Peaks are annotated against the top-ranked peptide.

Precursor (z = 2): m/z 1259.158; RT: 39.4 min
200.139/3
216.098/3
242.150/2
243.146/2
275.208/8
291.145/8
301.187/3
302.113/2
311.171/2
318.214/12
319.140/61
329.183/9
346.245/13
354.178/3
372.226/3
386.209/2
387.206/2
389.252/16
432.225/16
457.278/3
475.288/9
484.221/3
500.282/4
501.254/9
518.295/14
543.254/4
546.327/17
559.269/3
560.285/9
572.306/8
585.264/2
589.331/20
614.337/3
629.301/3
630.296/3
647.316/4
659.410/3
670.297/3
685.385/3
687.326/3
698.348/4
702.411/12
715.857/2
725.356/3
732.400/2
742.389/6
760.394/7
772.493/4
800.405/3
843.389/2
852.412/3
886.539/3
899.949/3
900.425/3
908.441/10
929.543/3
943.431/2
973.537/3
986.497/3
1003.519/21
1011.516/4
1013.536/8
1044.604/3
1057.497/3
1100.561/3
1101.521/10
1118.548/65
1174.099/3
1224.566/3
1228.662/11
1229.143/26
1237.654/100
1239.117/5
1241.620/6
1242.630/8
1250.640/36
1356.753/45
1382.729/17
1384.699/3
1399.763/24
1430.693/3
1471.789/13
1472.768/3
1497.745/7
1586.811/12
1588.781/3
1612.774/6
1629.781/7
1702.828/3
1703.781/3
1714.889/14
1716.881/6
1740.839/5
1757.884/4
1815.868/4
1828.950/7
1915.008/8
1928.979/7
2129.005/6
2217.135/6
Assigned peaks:
  318.21 y2 +K(+43.01)K
  389.25 y3 +A
  518.30 y4 +E
  589.33 y5 +A
  702.41 y6 +L
  929.54 y8 +NL
  1399.76 y13
  1629.78 y15 +DD
  1757.88 y16 +K
  319.14 b3 +NGF
  432.23 b4 +I
  560.29 b5 +Q
  647.32 b6 +S
  760.39 b7 +L
  1003.52 b9 +KD
  1118.55 b10 +D
  1430.69 b13 +PSQ
  715.86 b13²⁺
  1588.78 b15 +SA
  1702.83 b16 +N
  1815.87 b17 +L
  908.44 b17²⁺
  1928.98 b18 +L
  1100.56 b21²⁺ +AEA
  301.19 y2-NH3
  372.23 y3-NH3
  500.28 y4-H2O
  572.31 y5-NH3
  685.39 y6-NH3
  1382.73 y13-NH3
  1497.75 y14-NH3
  1612.77 y15-NH3
  302.11 b3-NH3
  543.25 b5-NH3
  629.30 b6-H2O
  630.30 b6-NH3
  742.39 b7-H2O
  986.50 b9-NH3
  1101.52 b10-NH3
  843.39 b16-NH3²⁺
  899.95 b17-NH3²⁺
  291.15 a3
  1250.64 p-NH3²⁺
  216.10 internal QS
  242.15 internal IQ
  243.15 internal AK(+43.01)
  311.17 internal IQS-H2O
  329.18 internal IQS
  457.28 internal QSLK
  585.26 internal PSQSAN
Peptide: NGFIQSLKDDPSQSANLLAEAK(+43.01)K
Conf.: 90%
Bond coverage: 16 of 22
Source protein: Immunoglobulin G-binding protein A (spa, P38507)
Taxon: Staphylococcus aureus
Measured neutral mass: 2516.301 Da
Residues the ladder does not order: N1-F3, P11-Q13, S14-A15, K22-K23

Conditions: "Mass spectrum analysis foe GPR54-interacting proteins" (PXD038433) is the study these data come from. Taxon: Mus musculus. The study asks how the GPCR Gpr54, activated by kisspeptin-10 (Kp-10), controls Src kinase activity in osteoclasts. Gpr54 was immunoprecipitated from RAW264.7 macrophage lysates with or without 20 minutes of Kp-10 treatment, and co-precipitated proteins, especially phosphatases, were identified by label-free mass spectrometry. Proteins were proteolysed with trypsin. The measurements used Q Exactive as the mass spectrometer and HCD for fragmentation.